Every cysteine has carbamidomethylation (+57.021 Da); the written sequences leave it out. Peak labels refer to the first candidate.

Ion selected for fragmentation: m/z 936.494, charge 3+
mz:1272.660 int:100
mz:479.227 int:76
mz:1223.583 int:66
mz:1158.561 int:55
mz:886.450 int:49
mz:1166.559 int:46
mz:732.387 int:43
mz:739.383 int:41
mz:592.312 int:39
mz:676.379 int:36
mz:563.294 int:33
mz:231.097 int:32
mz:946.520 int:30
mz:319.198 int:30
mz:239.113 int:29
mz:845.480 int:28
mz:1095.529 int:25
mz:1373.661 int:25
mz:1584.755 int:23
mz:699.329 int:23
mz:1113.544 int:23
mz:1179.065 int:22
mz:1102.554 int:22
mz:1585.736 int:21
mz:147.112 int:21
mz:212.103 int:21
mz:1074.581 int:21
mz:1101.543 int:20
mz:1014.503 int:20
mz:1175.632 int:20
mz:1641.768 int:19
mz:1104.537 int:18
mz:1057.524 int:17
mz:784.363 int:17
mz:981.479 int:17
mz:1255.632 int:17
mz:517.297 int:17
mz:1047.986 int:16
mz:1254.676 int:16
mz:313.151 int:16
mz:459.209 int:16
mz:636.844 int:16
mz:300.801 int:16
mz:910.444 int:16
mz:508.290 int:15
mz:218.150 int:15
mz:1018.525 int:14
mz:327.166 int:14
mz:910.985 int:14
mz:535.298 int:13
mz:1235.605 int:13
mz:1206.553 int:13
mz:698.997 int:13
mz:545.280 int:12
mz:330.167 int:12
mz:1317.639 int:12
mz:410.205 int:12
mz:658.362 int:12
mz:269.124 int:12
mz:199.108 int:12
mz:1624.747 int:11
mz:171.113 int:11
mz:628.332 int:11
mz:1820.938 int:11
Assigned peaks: 147.11: y1 +K, 1820.94: y16, 910.99: y16++, 1018.53: y18++ +SQ, 231.10: b2 +TE, 330.17: b3 +V, 459.21: b4 +E, 1373.66: b13, 1101.54: b20-H2O++, 1158.56: b21-NH3++
Rank 1: TEVEITVSQPTSTIIMHSHQLQISK
Posterior probability: 90%
Calculated mass: 2806.4535 Da
Protein match: Endoplasmic reticulum aminopeptidase 1 (Erap1, Q9JJ22)
Protein's organism: Rattus norvegicus
Order taken from the database: T1-E2, I5-V7, S8-Q9, P10-T13, I14-S24
Likely interfering peptide: VISHAISEHVEDAGVHSGDATLMLPTQTISQGAIEK (4+, m/z 936.23): 508.29: b5, 517.30: y5, 732.39: y7, 946.52: y9, 1074.58: y10, 1317.64: b12

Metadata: The sample derives from Rattus norvegicus. The study asks how long-term dietary disulfiram changes the liver proteome in relation to its anti-obesity effects. Male Sprague-Dawley rats were fed standard diet alone or supplemented with a low or high dose of disulfiram for 12 weeks (8 per group). Livers were analysed by label-free proteomics. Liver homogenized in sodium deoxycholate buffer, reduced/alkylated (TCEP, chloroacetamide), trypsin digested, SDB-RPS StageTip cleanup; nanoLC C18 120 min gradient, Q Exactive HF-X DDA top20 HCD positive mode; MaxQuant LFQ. Recorded for this sample: strain: Sprague-Dawley; material: liver; treatment: disulfiram; dose: 100 mg/kg body weight; medium: standard diet; time: 12 weeks. Enzymatic digestion was performed using trypsin. MS/MS fragmentation: HCD.